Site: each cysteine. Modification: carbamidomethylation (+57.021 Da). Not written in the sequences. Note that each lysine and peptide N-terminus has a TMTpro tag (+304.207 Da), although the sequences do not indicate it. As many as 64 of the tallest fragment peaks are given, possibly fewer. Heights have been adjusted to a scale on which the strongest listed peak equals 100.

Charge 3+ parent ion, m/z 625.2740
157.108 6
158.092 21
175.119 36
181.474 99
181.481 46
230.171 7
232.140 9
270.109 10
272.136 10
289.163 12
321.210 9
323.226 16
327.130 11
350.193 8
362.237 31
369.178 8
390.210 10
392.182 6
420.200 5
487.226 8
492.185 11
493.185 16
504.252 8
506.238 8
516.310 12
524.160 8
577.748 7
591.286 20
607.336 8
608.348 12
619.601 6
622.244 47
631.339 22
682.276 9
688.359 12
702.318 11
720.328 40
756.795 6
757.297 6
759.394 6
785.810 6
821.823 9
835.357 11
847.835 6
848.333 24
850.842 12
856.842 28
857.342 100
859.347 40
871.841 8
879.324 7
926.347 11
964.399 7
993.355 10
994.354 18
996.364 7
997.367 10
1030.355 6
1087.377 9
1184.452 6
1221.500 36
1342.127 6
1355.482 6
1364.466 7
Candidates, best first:
1) GPGDGAEEDESNTGGR + a sodium ion in place of a proton (+21.982 Da) (site open) (prob. 0.90)
From protein: Cell cycle exit and neuronal differentiation protein 1 (Cend1, Q9JKC6)
Protein's organism: Mus musculus
Labelled peaks:
157.108 6 y1-H2O
158.092 21 y1-NH3
175.119 36 y1
181.474 99 ?
181.481 46 ?
230.171 7 ?
232.140 9 y2
270.109 10 int. PGD
272.136 10 y3-NH3
289.163 12 y3
321.210 9 ?
323.226 16 ?
327.130 11 int. PGDG
350.193 8 ?
362.237 31 b1
369.178 8 ?
390.210 10 y4
392.182 6 ?
420.200 5 ?
487.226 8 y5-NH3
492.185 11 ?
493.185 16 ?
504.252 8 y5
506.238 8 ?
516.310 12 b3
524.160 8 ?
577.748 7 ?
591.286 20 y6
607.336 8 ?
608.348 12 ?
619.601 6 precursor-NH3+++
622.244 47 y12++
631.339 22 b4
682.276 9 ?
688.359 12 b5
702.318 11 y7-H2O
720.328 40 y7
756.795 6 y15++
757.297 6 y15++ isotope
759.394 6 b6
785.810 6 ?
821.823 9 ?
835.357 11 y8
847.835 6 ?
848.333 24 ?
850.842 12 ?
856.842 28 ?
857.342 100 ?
859.347 40 ?
871.841 8 ?
879.324 7 ?
926.347 11 ?
964.399 7 y9
993.355 10 ?
994.354 18 ?
996.364 7 ?
997.367 10 ?
1030.355 6 ?
1087.377 9 ?
1184.452 6 ?
1221.500 36 ?
1342.127 6 ?
1355.482 6 ?
1364.466 7 ?

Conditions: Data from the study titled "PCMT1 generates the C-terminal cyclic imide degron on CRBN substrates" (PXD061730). The study covers Homo sapiens and Mus musculus. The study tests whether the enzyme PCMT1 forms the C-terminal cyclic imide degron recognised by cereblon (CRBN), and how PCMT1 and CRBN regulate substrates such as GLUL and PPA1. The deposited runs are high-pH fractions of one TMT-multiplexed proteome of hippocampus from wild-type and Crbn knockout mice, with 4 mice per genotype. The sample: run type: fraction series; material: hippocampus; tmt channels: wild type and Crbn knockout mice (4 each); fraction: 4. The protein sample was treated with trypsin for digestion. Instrument: Orbitrap Eclipse, HCD.